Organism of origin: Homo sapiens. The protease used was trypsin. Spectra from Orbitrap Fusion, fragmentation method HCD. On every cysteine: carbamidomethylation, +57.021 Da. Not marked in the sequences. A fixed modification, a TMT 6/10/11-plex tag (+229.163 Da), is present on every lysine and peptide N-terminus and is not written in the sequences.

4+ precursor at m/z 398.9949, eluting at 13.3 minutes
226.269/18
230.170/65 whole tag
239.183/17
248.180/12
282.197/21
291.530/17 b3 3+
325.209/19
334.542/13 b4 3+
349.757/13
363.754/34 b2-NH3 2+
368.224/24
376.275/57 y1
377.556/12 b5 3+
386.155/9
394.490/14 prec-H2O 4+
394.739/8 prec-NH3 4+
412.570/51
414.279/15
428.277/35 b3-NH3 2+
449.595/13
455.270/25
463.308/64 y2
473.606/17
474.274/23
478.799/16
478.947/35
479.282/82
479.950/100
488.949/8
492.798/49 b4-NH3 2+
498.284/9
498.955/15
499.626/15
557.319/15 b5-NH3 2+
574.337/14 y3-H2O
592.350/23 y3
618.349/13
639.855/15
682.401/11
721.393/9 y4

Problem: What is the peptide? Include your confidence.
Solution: RKEEESK
Confidence: 0.95

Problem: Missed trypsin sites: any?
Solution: 2; cleavage was missed after R1 and K2.